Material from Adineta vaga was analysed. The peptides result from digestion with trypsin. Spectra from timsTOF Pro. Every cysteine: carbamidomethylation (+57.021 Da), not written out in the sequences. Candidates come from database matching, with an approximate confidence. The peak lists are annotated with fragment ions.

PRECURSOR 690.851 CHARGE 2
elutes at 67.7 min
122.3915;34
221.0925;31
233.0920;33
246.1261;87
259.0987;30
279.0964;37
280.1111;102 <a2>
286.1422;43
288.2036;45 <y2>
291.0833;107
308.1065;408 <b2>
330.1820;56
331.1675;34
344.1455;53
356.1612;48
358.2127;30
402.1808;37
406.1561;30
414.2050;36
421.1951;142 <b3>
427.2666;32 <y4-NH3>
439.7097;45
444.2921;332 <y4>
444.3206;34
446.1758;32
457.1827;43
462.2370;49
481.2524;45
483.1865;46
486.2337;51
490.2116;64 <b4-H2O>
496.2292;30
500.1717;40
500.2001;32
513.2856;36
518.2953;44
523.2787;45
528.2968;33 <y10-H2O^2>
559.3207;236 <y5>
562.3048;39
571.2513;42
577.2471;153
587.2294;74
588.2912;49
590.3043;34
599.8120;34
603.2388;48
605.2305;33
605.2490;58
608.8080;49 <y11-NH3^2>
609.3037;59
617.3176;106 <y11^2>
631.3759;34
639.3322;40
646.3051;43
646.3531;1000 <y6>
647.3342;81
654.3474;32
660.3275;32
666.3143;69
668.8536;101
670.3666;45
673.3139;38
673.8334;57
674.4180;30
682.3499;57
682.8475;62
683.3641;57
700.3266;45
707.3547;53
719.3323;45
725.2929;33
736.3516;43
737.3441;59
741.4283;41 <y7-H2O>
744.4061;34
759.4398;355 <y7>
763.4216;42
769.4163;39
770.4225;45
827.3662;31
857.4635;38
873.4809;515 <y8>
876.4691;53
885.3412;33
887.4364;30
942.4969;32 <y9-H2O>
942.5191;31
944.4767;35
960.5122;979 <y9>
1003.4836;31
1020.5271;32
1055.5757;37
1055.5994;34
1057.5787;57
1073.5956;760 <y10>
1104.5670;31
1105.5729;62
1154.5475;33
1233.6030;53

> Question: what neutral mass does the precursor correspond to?
With 1.00728 as the proton mass, (m/z − 1.00728) × 2 = 1379.687 Da.

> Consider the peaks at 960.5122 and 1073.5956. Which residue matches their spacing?
Subtraction gives 113.0834, which matches the residue mass of leucine or isoleucine (L/I) (113.0841).

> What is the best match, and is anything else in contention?
- FCLSNISDGVLR, 99%

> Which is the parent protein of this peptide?
General transcription factor IIF subunit 2 (QVE165_LOCUS5532, A0A813UHX0, Adineta steineri), residues 107 to 118 (shared; other genes: 3).

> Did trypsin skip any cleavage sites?
There are none.

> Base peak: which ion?
You are looking at y6 at m/z 646.3531, which corresponds to the last 6 residues (SDGVLR), charge 1+.

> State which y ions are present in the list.
y2, y4, y5, y6, y7, y8, y9, y10 and y11.